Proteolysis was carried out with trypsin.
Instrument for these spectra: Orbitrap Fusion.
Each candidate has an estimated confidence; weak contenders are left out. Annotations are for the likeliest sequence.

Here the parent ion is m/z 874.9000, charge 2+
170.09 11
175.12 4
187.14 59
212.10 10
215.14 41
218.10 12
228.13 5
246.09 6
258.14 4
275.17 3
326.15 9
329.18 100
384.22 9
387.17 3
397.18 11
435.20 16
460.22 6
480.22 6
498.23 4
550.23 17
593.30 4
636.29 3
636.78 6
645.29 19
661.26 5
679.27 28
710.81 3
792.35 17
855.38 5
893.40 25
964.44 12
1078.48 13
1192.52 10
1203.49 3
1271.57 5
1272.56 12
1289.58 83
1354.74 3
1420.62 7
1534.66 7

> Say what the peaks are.
- 275.17: y2 +QK
- 435.20: y3 +C[Carbamidomethyl]
- 550.23: y4 +D
- 679.27: y5 +E
- 792.35: y6 +I
- 893.40: y7 +T
- 964.44: y8 +A
- 1078.48: y9 +N
- 1192.52: y10 +N
- 1289.58: y11 +P
- 645.29: y11²⁺
- 1420.62: y12 +M
- 710.81: y12²⁺
- 1534.66: y13 +N
- 215.14: b2 +TI
- 329.18: b3 +N
- 460.22: b4 +M
- 258.14: y2-NH3
- 661.26: y5-H2O
- 1271.57: y11-H2O
- 1272.56: y11-NH3
- 636.29: y11-H2O²⁺
- 636.78: y11-NH3²⁺
- 187.14: a2
- 212.10: internal-PN
- 218.10: internal-NM-CO
- 228.13: internal-IN
- 246.09: internal-NM
- 326.15: internal-PNN
- 397.18: internal-PNNA
- 498.23: internal-PNNAT

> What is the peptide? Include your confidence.
TINMPNNATIEDC[Carbamidomethyl]QK (secure)